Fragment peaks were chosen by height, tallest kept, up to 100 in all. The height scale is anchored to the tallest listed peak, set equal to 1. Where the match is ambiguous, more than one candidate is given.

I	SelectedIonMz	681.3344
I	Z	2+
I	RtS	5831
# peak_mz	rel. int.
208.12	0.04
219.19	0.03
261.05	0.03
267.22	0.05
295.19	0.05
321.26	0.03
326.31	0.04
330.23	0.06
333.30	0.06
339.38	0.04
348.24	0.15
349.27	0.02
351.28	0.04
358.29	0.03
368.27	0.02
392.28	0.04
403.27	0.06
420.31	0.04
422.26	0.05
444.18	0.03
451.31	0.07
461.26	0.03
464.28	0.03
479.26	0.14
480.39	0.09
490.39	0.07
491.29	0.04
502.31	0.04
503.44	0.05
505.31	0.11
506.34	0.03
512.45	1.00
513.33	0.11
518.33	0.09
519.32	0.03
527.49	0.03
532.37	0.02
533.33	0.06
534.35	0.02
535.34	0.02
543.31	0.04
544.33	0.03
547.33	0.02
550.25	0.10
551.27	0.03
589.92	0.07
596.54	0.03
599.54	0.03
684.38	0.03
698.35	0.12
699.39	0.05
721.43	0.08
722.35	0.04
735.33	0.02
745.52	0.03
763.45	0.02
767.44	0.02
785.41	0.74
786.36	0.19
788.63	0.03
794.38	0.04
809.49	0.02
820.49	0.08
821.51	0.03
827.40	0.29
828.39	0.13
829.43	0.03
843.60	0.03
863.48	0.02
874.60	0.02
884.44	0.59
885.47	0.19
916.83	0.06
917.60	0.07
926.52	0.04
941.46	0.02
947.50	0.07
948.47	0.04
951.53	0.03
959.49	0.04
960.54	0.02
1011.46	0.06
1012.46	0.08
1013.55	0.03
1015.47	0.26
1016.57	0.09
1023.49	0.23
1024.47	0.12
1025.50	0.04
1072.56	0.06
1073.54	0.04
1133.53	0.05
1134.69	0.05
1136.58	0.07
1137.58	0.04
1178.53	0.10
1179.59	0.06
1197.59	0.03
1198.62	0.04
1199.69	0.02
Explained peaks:
ion	m/z
y2 +WK	333.30
y3 +M	464.28
y5 +SM[+15.9949]	698.35
y6 +E	827.40
y7 +V	926.52
y8 +P	1023.49
y8^2	512.45
y9 +I	1136.58
b3 +QPI	339.38
b2-18	208.12
b3-18	321.26
b5-17	518.33
b9-18	1011.46
b9-17	1012.46
b10-18	1197.59
b10-17	1198.62
b5-17 M+1	519.32
y5 M+1	699.39
y6 M+1	828.39
b9-17 M+1	1013.55
y8 M+1	1024.47
y9 M+1	1137.58
b10-17 M+1	1199.69
Best hit: QPIPVESM[+15.9949]MWK (prob. 0.75); alternatively QPIPVESMM[+15.9949]WK (prob. 0.25)
Too few site-determining ions to place the modification firmly.
Protein: dCTP deaminase (B9G79_07150, A0A1Z3N7C0); Protein positions: 165-175; Species: Bdellovibrio bacteriovorus; Precursor neutral mass: 1360.654 Da

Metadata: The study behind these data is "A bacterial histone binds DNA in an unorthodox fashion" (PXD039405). Experimental condition: organism: Bdellovibrio bacteriovorus; material: cells; extract: sucrose gradient top fraction (soluble cytosolic proteins); method: LTQ Orbitrap Velos, CID, 120 min stepped gradient. Digest: trypsin. Peptide fragmentation: CID. Fragment tolerance: 0.5 m/z.